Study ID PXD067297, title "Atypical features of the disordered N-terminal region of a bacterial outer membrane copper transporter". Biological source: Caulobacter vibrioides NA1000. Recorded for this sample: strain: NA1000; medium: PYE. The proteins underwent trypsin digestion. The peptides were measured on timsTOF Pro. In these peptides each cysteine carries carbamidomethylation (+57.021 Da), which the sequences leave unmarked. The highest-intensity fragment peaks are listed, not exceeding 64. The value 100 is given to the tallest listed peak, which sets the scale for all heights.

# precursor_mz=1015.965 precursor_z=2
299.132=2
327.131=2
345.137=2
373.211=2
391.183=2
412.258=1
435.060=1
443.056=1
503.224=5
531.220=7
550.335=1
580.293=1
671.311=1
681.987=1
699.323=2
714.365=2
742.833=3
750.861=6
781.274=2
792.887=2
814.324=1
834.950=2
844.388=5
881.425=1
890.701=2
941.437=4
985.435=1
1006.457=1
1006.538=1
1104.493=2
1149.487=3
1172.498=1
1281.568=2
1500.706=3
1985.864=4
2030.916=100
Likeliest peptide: ADSAWPADLYLEGSDQHR
Match probability: 0.90
Mods: none
Molecular formula: C88H127N25O31
Matched intensity: 75%
Backbone bonds with an ion: 6 of 17
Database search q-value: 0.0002
Annotated peaks: b4-H2O+ 327.131; b4+ 345.137; a5+ 503.224; b5+ 531.220; a7+ 671.311; b7+ 699.323; y13++ 750.861; b8+ 814.324; y8+ 941.437; y9+ 1104.493; y13+ 1500.706; precursor+ 2030.916